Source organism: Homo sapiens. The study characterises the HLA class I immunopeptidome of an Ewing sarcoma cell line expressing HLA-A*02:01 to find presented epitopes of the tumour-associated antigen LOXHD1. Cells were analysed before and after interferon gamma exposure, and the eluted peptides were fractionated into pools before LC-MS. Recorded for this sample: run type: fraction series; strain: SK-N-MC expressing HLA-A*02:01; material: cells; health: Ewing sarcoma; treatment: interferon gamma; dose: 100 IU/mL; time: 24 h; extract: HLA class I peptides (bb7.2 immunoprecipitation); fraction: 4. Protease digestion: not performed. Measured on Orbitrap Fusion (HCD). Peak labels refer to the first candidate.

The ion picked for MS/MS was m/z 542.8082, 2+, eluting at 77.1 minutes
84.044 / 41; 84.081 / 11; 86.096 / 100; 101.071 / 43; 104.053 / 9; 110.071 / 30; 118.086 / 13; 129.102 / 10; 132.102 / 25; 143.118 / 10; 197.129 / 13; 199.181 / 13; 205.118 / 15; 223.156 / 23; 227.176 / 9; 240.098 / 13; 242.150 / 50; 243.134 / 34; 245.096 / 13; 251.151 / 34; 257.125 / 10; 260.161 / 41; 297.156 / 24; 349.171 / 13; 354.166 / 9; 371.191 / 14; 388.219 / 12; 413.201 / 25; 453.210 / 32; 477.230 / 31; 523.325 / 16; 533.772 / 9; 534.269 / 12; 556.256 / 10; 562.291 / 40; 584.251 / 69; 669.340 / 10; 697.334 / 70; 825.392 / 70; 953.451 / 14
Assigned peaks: y1 +V (118.09); y2 +S (205.12); y5 +PM(ox)I (562.29); b2 +LL (227.18); b5 +PAQ (523.33); a2 (199.18); int(PAQ) (297.16); imm(Q-NH3) (84.04); imm(L/I) (86.10); imm(Q) (101.07); imm(M) (104.05)
Candidate sequences:
1. LLPAQPM(ox)ISV [strong, 90%]
PTMs: oxidation on M7; Formula: C49H85N11O14S; Precursor error: +1.9 ppm; Explained intensity: 31%; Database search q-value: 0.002; From protein: Kynurenine 3-monooxygenase (KMO, O15229); Protein's organism: Homo sapiens; Residues the ladder does not order: P3-Q5, P6-I8
Looks chimeric with: HLSDMLQQL (2+), giving y1 (132.10); b2 (251.15); y2 (260.16); y3 (388.22); b4 (453.21); b5 (584.25); b6 (697.33); b7 (825.39); b8 (953.45)